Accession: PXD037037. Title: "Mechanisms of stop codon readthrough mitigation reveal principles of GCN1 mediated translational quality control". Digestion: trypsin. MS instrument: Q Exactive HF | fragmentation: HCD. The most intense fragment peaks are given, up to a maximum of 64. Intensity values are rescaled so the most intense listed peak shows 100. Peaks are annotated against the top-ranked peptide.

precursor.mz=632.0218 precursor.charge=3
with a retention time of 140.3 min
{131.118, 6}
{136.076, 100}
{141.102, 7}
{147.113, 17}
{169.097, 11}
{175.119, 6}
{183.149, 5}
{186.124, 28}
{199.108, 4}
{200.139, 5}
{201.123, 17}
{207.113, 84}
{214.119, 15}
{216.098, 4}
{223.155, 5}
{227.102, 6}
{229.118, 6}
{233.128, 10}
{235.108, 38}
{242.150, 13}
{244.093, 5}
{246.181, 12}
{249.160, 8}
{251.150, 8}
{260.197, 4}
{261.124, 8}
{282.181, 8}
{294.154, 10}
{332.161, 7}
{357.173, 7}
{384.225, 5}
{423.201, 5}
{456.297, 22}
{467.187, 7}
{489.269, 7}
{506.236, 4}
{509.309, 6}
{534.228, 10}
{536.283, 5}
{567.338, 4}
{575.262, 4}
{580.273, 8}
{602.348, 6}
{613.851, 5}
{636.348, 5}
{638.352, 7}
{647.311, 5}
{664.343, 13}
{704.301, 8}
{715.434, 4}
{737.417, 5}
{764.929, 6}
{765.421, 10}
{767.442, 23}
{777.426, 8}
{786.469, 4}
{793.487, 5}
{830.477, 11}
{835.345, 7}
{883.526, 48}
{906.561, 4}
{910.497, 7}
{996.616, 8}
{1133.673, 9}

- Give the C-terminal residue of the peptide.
  That is lysine (K).

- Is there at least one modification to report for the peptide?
  Nope.

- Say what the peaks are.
  147.113 is y1, 246.181 is y2, 489.269 is y4, 602.348 is y5, 715.434 is y6, 786.469 is y7, 883.526 is y8, 996.616 is y9, 1133.673 is y10, 567.338 is y10++, 830.477 is y15++, 235.108 is b2, 764.929 is y14-H2O++, 765.421 is y14-NH3++, 207.113 is a2, 141.102 is internal PA-CO, 169.097 is internal PA, 201.123 is internal EV-CO, 216.098 is internal NE-CO, 223.155 is internal HL-CO, 229.118 is internal EV, 242.150 is internal LQ, 244.093 is internal NE, 251.150 is internal HL, 282.181 is internal LPA, 294.154 is internal GVH, 423.201 is internal EGVH, 509.309 is internal PALLN, 638.352 is internal PALLNE, 136.076 is imm Y

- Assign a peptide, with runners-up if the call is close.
  AYLQEGVHLPALLNEVK
Confidence: very strong, 99%